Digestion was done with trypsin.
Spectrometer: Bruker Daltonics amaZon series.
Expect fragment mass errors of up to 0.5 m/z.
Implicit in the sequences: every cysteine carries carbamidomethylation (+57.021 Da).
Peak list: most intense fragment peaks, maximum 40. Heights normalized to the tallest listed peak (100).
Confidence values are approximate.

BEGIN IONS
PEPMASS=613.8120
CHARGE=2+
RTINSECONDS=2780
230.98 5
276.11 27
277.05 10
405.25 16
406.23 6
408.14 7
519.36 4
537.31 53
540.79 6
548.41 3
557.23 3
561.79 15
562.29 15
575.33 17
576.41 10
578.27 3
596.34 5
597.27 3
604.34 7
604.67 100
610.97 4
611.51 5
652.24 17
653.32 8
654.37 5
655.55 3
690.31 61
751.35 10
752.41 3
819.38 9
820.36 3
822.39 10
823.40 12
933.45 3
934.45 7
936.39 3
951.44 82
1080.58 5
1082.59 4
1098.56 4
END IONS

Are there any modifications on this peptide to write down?
No modifications to list.

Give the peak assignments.
p-H2O^2 604.67, y(8) 951.44, b(6) 690.31, y(4) 537.31, b(2) 276.11, y(5) 652.24, b(5) 575.33, b(3) 405.25, y(7) 822.39, y(6) 751.35, b(7) 819.38, y(5) M+1 653.32, y(3) 408.14, y(8)-NH3 934.45, b(3) M+1 406.23, b(9) 1080.58, y(4)-H2O 519.36, y(6) M+1 752.41, b(5)-H2O 557.23, b(7) M+1 820.36

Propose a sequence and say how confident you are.
1. FKEAVDENFK (99%)

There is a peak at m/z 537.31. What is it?
Assignment for m/z 537.31: y(4), i.e. the last 4 residues (ENFK), charge 1+.

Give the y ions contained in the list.
y3, y4, y5, y6, y7 and y8.

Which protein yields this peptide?
Phasin (dsmv_3713, S7U7B6), residues 69 to 78.